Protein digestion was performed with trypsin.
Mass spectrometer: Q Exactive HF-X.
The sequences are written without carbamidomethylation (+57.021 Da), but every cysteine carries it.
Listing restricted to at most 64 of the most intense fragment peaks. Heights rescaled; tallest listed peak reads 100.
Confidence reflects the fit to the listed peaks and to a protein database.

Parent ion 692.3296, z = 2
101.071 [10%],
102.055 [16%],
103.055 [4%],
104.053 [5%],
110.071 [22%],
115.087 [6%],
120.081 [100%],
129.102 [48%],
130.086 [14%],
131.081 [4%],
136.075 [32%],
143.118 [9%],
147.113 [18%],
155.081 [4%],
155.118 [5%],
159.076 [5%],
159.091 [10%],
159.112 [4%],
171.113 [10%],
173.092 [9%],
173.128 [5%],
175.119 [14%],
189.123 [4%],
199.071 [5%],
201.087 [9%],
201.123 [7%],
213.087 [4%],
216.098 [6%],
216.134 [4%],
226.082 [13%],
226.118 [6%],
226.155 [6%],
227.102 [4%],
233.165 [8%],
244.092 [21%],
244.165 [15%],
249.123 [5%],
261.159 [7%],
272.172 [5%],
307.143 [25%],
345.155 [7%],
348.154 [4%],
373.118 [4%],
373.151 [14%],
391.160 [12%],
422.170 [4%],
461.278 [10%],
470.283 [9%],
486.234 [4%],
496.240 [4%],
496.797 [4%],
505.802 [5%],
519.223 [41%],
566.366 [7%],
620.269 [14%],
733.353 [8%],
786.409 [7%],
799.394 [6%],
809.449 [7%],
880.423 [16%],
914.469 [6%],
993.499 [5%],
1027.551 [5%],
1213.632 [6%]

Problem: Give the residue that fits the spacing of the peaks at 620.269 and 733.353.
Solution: Observed 113.084, residue mass 113.084, matched to leucine or isoleucine (L/I).

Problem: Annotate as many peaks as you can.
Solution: imm(F) at 120.081; y1-H2O at 129.102; y4 at 519.223; y2 at 307.143; b2 at 244.092; y1 at 147.113; y7 at 880.423; a1 at 102.055; y5 at 620.269; b3-H2O at 373.151; y1-NH3 at 130.086; b2-H2O at 226.082; b3 at 391.160; internal FL-CO at 233.165; y6 at 733.353; internal FL at 261.159; a2 at 216.098; y8 at 993.499; b4-H2O at 486.234; internal PDC at 373.118; y3 at 422.170; internal PD at 213.087

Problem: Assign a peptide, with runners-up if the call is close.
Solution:
1. ENFLFLTPDCK - fairly confident

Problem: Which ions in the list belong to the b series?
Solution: b2 and b3.